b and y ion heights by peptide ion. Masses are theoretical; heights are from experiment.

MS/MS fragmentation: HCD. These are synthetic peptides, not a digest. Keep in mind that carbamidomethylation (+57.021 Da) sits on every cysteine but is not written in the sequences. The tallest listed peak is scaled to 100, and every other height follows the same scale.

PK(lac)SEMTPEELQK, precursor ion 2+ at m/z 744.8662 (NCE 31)
147.113 | 27 = y1
275.171 | 26 = y2
298.176 | 100 = b2
385.208 | 27 = b3
388.255 | 22 = y3
422.199 | 3 = b7^2
486.721 | 2 = b8^2
488.244 | 1 = y8^2
514.251 | 25 = b4
517.298 | 17 = y4
551.242 | 4 = b9^2
596.282 | 1 = y10^2
607.784 | 1 = b10^2
645.291 | 16 = b5
646.341 | 3 = y5
696.340 | 7 = y11^2
743.393 | 64 = y6
746.339 | 28 = b6
843.392 | 2 = b7
844.441 | 22 = y7
972.434 | 6 = b8
975.482 | 23 = y8
1101.477 | 14 = b9
1104.524 | 14 = y9
1191.556 | 66 = y10
1214.561 | 4 = b10
1342.620 | 3 = b11
1391.672 | 6 = y11

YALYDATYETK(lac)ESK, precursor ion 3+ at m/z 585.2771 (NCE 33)
147.113 | 28 = y1
234.145 | 26 = y2
235.108 | 58 = b2
282.155 | 3 = y4^2
332.679 | 5 = y5^2
348.192 | 22 = b3
363.187 | 17 = y3
478.732 | 5 = y7^2
511.255 | 10 = b4
563.304 | 30 = y4
626.282 | 15 = b5
664.351 | 100 = y5
697.319 | 4 = b6
793.394 | 88 = y6
798.367 | 3 = b7
956.457 | 59 = y7
1057.505 | 11 = y8
1128.542 | 5 = y9
1243.569 | 5 = y10

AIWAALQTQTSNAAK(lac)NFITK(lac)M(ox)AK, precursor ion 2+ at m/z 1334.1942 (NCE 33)
365.185 | 24 = y3
371.208 | 43 = b3
442.245 | 52 = b4
513.282 | 100 = b5
626.366 | 22 = b6
666.349 | 37 = y5
926.502 | 19 = y7
1040.544 | 19 = y8

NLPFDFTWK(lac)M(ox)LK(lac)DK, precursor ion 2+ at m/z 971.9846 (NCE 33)
147.113 | 30 = y1
228.134 | 61 = b2
262.140 | 64 = y2
325.187 | 42 = b3
462.256 | 89 = y3
554.789 | 5 = y7^2
575.340 | 73 = y4
722.375 | 72 = y5
734.351 | 7 = b6
858.421 | 27 = y12^2
922.491 | 100 = y6
1108.571 | 92 = y7
1209.618 | 89 = y8
1356.687 | 52 = y9
1471.714 | 57 = y10
1618.782 | 28 = y11
1715.835 | 30 = y12

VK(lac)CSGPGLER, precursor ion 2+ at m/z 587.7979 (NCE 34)
175.119 | 19 = y1
286.164 | 1 = y5^2
300.192 | 55 = b2
304.162 | 9 = y2
417.246 | 3 = y3
460.222 | 1 = b3
474.267 | 4 = y4
571.320 | 27 = y5
604.276 | 1 = b5
628.341 | 40 = y6
715.373 | 100 = y7

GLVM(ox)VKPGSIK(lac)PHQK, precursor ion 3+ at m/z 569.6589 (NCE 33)
147.113 | 6 = y1
171.113 | 37 = b2
255.145 | 12 = y4^2
270.181 | 17 = b3
275.171 | 17 = y2
355.203 | 6 = y5^2
412.230 | 23 = y3
417.217 | 9 = b4
509.283 | 76 = y4
516.285 | 5 = b5
532.298 | 37 = y9^2
596.346 | 33 = y10^2
645.880 | 8 = y11^2
709.399 | 18 = y5
719.398 | 55 = y12^2
768.932 | 32 = y13^2
822.483 | 5 = y6
885.486 | 2 = b9
909.515 | 5 = y7
966.537 | 9 = y8
998.570 | 2 = b10
1063.589 | 100 = y9
1191.684 | 8 = y10
1198.686 | 2 = b11
1290.753 | 3 = y11

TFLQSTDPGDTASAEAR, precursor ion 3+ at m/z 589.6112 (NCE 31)
175.119 | 100 = y1
223.622 | 1 = y4^2
246.156 | 22 = y2
249.123 | 34 = b2
362.207 | 13 = b3
375.199 | 5 = y3
446.236 | 19 = y4
487.731 | 9 = y10^2
490.266 | 23 = b4
533.268 | 41 = y5
545.244 | 29 = y11^2
604.305 | 25 = y6
678.346 | 1 = b6
705.353 | 9 = y7
793.373 | 9 = b7
820.380 | 4 = y8
877.401 | 5 = y9
974.454 | 6 = y10
1190.528 | 1 = y12
1277.560 | 2 = y13

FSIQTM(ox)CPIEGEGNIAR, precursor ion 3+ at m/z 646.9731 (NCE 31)
175.119 | 38 = y1
235.108 | 30 = b2
237.145 | 1 = y4^2
246.156 | 11 = y2
330.177 | 8 = y6^2
348.192 | 10 = b3
359.240 | 3 = y3
476.250 | 13 = b4
528.278 | 4 = y10^2
530.305 | 21 = y5
659.347 | 10 = y6
716.369 | 66 = y7
724.333 | 4 = b6
845.411 | 100 = y8
958.495 | 8 = y9
1055.548 | 15 = y10

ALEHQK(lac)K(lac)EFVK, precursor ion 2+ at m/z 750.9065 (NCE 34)
147.113 | 100 = y1
185.128 | 30 = b2
246.181 | 37 = y2
393.250 | 33 = y3
451.230 | 30 = b4
490.264 | 21 = b7^2
522.292 | 27 = y4
554.785 | 31 = b8^2
579.289 | 33 = b5
594.325 | 67 = y8^2
628.320 | 7 = b9^2
658.846 | 12 = y9^2
715.388 | 13 = y10^2
722.408 | 30 = y5
779.405 | 50 = b6
922.524 | 46 = y6
979.521 | 43 = b7
1050.583 | 49 = y7
1108.563 | 92 = b8
1187.642 | 34 = y8
1255.632 | 44 = b9
1316.684 | 16 = y9
1354.700 | 15 = b10

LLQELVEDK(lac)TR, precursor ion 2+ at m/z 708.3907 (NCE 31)
175.119 | 100 = y1
227.175 | 17 = b2
276.167 | 13 = y2
355.234 | 16 = b3
476.283 | 4 = y3
484.277 | 17 = b4
531.277 | 6 = y8^2
591.310 | 15 = y4
597.361 | 1 = b5
720.352 | 31 = y5
819.421 | 33 = y6
825.472 | 2 = b7
932.505 | 19 = y7
1061.547 | 19 = y8
1189.606 | 10 = y9

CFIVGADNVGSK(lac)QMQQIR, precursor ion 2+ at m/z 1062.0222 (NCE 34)
175.119 | 72 = y1
288.203 | 12 = y2
416.262 | 12 = y3
544.320 | 9 = y4
577.280 | 12 = b5
675.361 | 18 = y5
803.419 | 23 = y6
1003.535 | 16 = y7
1090.567 | 15 = y8
1147.589 | 100 = y9
1246.657 | 25 = y10
1360.700 | 33 = y11
1475.727 | 20 = y12
1546.764 | 20 = y13
1603.786 | 77 = y14
1702.854 | 30 = y15
1815.938 | 6 = y16

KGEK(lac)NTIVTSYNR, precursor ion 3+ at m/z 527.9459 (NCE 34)
175.119 | 83 = y1
186.124 | 5 = b2
258.145 | 6 = b4^2
289.162 | 8 = y2
315.166 | 5 = b3
365.690 | 15 = b6^2
452.225 | 12 = y3
515.282 | 14 = b4
539.257 | 26 = y4
629.325 | 28 = b5
640.305 | 21 = y5
727.368 | 3 = y12^2
730.373 | 30 = b6
739.373 | 77 = y6
843.457 | 100 = b7
942.525 | 8 = b8

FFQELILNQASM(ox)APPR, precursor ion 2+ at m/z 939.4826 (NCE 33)
175.119 | 46 = y1
272.172 | 14 = y2
295.144 | 29 = b2
369.224 | 100 = y3
423.203 | 28 = b3
440.262 | 28 = y4
552.245 | 37 = b4
665.329 | 34 = b5
674.329 | 41 = y6
745.366 | 27 = y7
873.425 | 20 = y8
987.468 | 69 = y9
1100.552 | 90 = y10
1213.636 | 46 = y11
1326.720 | 17 = y12

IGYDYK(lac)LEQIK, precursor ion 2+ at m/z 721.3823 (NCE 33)
147.113 | 38 = y1
171.113 | 34 = b2
260.197 | 31 = y2
334.176 | 9 = b3
388.255 | 28 = y3
415.753 | 3 = y6^2
449.203 | 27 = b4
497.284 | 14 = y7^2
517.298 | 52 = y4
612.266 | 4 = b5
630.382 | 92 = y5
636.330 | 3 = y9^2
812.383 | 14 = b6
830.498 | 80 = y6
925.467 | 3 = b7
993.562 | 82 = y7
1108.589 | 98 = y8
1182.568 | 8 = b9
1271.652 | 33 = y9
1295.652 | 2 = b10
1328.673 | 100 = y10